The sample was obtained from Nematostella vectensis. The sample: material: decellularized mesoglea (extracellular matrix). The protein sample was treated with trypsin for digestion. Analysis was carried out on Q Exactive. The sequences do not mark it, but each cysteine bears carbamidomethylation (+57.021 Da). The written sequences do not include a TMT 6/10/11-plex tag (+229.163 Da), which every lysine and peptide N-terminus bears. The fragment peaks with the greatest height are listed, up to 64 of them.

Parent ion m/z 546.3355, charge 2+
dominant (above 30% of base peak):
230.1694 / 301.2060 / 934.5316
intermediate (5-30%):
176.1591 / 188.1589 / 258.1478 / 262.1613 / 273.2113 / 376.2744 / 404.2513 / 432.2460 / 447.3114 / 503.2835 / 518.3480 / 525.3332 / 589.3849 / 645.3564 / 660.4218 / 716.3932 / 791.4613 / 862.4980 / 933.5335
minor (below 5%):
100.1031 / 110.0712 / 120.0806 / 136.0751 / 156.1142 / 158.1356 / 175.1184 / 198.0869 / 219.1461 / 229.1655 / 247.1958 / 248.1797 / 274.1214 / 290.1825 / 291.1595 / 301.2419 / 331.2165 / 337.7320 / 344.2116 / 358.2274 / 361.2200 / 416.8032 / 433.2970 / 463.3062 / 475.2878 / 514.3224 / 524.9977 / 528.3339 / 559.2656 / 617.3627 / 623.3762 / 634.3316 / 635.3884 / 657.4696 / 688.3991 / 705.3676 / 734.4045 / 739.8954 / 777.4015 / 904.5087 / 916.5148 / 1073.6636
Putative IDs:
  MAAAAAK	low, 50%
  AMAAAAK	low, 40%
Annotated peaks, assuming the first: 230.1694 cleaved tag, 376.2744 y1, 432.2460 b2, 503.2835 b3, 645.3564 b5, 660.4218 y5, 447.3114 y2, 589.3849 y4, 518.3480 y3, 716.3932 b6, 404.2513 a2, 475.2878 a3, 617.3627 a5, 688.3991 a6